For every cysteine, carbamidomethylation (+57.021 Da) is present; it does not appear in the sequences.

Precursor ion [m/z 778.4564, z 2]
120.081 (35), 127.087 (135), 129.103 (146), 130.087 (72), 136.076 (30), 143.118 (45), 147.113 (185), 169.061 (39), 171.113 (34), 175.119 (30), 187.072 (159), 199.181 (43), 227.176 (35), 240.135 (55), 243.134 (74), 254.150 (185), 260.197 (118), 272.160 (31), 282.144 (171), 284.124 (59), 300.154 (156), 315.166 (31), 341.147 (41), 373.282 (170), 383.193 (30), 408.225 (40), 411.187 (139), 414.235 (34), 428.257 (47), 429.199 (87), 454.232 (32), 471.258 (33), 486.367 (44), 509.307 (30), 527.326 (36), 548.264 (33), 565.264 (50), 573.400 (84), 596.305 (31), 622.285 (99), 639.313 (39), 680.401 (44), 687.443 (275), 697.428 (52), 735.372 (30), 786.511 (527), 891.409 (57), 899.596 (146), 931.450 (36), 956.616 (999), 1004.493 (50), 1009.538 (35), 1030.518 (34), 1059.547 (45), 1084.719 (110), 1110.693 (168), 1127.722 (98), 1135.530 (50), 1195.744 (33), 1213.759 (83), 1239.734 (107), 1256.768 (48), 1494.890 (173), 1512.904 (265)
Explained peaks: 956.62 is y9 | 786.51 is y7 | 687.44 is y6 | 147.11 is y1 | 282.14 is b3-H2O | 373.28 is y3 | 1110.69 is y10-NH3 | 187.07 is b2 | 300.15 is b3 | 129.10 is y1-H2O | 899.60 is y8 | 411.19 is b4-H2O | 260.20 is y2 | 1239.73 is y11-NH3 | 1127.72 is y10 | 429.20 is b4 | 573.40 is y5 | 243.13 is internal IE | 130.09 is y1-NH3 | 1256.77 is y11 | 143.12 is internal GI-CO | 486.37 is y4 | 199.18 is internal IL-CO | 639.31 is b6-H2O | 169.06 is b2-H2O | 227.18 is internal IL | 171.11 is internal GI | 414.24 is internal IEK[+43.0058] | 471.26 is internal GIEK[+43.0058] | 315.17 is internal NSI | 272.16 is a3
Best match: EGIEK[+43.0058]GIVNSILIK, fairly confident, 90%
Calculated monoisotopic mass: 1554.8981 Da; Error: +0.1 ppm; Share of listed intensity explained: 67%; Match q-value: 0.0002

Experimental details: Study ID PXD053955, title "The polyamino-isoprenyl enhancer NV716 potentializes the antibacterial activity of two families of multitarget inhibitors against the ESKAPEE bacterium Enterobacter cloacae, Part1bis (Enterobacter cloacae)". The sample analysed here came from Enterobacter cloacae. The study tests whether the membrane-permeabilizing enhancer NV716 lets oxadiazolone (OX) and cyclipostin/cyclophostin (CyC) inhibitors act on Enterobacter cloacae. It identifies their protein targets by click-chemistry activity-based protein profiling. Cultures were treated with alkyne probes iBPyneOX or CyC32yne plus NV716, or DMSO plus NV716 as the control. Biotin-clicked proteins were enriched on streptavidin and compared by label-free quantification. The sample: strain: ATCC 23355; material: cell lysate; extract: streptavidin enrichment of click-labelled proteins. Proteins were cut into peptides with trypsin. MS instrument: Q Exactive Plus. The peak lists were processed by MaxQuant, which moves fragments of known charge to their 1+ m/z.